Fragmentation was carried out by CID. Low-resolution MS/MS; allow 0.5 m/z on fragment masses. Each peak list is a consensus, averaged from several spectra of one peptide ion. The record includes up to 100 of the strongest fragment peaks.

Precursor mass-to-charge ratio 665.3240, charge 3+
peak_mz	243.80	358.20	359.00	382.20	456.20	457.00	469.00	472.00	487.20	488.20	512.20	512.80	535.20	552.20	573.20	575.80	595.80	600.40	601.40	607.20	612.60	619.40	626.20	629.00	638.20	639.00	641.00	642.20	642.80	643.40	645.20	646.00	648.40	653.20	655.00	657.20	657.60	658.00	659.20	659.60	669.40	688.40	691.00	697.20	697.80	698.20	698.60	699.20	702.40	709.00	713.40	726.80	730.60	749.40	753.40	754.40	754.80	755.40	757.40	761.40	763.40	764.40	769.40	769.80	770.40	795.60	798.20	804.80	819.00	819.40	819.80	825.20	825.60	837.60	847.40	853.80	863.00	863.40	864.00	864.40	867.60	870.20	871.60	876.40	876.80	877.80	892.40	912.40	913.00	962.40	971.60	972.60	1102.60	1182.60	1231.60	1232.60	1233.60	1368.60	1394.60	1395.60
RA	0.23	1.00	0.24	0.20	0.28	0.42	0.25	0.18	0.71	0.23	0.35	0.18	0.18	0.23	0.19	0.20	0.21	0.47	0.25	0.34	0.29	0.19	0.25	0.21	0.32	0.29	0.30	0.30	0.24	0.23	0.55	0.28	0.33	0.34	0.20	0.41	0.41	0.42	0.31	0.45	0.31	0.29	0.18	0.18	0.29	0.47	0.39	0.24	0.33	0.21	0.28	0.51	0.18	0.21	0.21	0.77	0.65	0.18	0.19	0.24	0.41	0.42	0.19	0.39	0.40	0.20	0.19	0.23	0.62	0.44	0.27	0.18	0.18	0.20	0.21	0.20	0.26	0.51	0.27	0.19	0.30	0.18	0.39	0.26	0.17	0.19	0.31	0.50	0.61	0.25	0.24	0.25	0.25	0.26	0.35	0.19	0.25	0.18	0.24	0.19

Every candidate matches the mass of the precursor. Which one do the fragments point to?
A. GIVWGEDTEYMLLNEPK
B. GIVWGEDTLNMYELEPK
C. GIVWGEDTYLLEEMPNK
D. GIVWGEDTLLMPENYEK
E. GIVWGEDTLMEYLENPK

Answer E: GIVWGEDTLMEYLENPK. Ion types: b and y; matched: 13 for A, 11 for B, 10 for C, 10 for D and 20 for E.

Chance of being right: 0.99
Matched peaks:
358.20 → y(3)
382.20 → y(6)²⁺
456.20 → b(4)
487.20 → y(4)
488.20 → y(4) M+1
512.20 → y(8)²⁺
600.40 → y(5)
601.40 → y(5) M+1
619.40 → y(10)²⁺
659.60 → p-H2O³⁺
698.20 → b(12)²⁺
754.40 → b(13)²⁺
757.40 → b(7)
763.40 → y(6)
769.80 → y(13)²⁺
819.00 → b(14)²⁺
863.00 → y(14)²⁺
876.40 → b(15)²⁺
892.40 → y(7)
912.40 → y(15)²⁺
971.60 → b(9)
1102.60 → b(10)
1231.60 → b(11)
1232.60 → b(11) M+1
1394.60 → b(12)
1395.60 → b(12) M+1